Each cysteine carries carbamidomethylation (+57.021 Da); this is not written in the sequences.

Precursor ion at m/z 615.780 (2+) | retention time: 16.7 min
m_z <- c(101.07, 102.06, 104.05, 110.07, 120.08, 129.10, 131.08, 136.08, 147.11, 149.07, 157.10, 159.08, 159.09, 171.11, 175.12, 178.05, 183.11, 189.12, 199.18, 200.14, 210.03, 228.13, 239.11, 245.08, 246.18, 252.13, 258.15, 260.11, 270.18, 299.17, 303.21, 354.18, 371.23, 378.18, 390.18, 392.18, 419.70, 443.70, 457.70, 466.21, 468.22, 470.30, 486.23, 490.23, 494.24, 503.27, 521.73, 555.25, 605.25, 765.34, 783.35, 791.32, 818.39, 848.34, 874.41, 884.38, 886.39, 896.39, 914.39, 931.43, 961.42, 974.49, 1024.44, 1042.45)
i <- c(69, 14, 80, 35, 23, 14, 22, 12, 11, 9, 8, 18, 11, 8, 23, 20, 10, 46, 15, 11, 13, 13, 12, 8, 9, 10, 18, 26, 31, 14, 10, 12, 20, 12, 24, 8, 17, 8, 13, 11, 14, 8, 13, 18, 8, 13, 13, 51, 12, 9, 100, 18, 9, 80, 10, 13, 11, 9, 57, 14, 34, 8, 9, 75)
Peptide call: SAATHSPMMQVA [highly likely, 90%]
Mods: none
Elemental formula: C50H83N15O17S2
Theoretical neutral mass: 1229.5533 Da
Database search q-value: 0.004
Taxon: Homo sapiens
Observed mass: 1229.545 Da
Termini: one end was not made by the enzyme
Fragment assignments: 101.07 (imm(Q)); 104.05 (imm(M)); 110.07 (imm(H)); 131.08 (a2); 159.08 (b2); 171.11 (y2-H2O); 189.12 (y2); 200.14 (int(QV-CO)); 228.13 (int(QV)); 239.11 (int(TH)); 260.11 (int(MQ)); 299.17 (y3-H2O); 392.18 (b8++); 457.70 (b9++); 468.22 (b5); 521.73 (b10++); 555.25 (b6); 765.34 (b8-H2O); 783.35 (b8); 886.39 (a9); 914.39 (b9); 1024.44 (b10-H2O); 1042.45 (b10)

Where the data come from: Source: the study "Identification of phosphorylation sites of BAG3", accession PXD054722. Organism of origin: Homo sapiens. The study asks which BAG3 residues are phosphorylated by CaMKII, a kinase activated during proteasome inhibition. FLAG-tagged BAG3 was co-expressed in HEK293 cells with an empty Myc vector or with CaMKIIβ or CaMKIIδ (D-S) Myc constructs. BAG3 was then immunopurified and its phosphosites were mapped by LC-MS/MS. Experimental condition: strain: HEK293; material: cells; genotype: BAG3-FLAG + empty Myc vector; extract: anti-FLAG immunoprecipitate, BAG3 gel band, trypsin digest. enzyme=trypsin. Instrument and fragmentation method: Q Exactive, HCD.